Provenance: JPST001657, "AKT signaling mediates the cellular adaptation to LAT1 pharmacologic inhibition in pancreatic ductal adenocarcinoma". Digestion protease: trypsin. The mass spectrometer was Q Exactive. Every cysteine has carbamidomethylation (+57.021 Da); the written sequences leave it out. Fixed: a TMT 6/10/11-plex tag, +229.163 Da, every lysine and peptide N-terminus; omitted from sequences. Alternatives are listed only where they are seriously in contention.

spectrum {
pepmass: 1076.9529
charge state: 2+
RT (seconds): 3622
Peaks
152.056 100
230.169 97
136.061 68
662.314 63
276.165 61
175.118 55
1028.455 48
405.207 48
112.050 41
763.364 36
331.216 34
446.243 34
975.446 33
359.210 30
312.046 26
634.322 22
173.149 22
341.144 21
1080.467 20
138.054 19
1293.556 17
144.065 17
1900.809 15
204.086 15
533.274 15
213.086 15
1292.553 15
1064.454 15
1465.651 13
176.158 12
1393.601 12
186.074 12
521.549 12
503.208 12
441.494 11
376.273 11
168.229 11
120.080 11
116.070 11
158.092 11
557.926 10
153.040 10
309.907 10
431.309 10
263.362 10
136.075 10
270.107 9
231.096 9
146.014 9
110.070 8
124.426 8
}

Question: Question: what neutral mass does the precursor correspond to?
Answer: Evaluating 2 × (m/z − 1.00728) gives 2151.891 Da.

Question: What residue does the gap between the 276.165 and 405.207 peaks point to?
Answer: It works out to 129.042, which fits glutamate (E) (residue mass 129.043).

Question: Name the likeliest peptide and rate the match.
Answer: ESSETPDQFMT[Phospho]ADETR
Reliability: 0.99

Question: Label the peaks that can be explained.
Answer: [(230.169, "tag ion"), (662.314, "b(4)"), (276.165, "y(2)"), (175.118, "y(1)"), (405.207, "y(3)"), (763.364, "b(5)"), (331.216, "a(1)"), (446.243, "b(2)"), (975.446, "b(7)"), (359.210, "b(1)"), (634.322, "a(4)"), (341.144, "internal-PDQ"), (1080.467, "y(9)-H3PO4"), (1293.556, "y(11)-H3PO4 isotope"), (533.274, "b(3)"), (1292.553, "y(11)-H3PO4"), (1393.601, "y(12)-H3PO4"), (503.208, "y(4)-NH3"), (120.080, "immonium F"), (158.092, "y(1)-NH3")]

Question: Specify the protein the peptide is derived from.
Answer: CD44 antigen (CD44, P16070), residues 716 to 731.

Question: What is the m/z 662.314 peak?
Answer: The peak at m/z 662.314 comes from b(4), that is, the first 4 residues (ESSE), charge 1+.

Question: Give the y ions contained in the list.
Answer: y1, y2 and y3.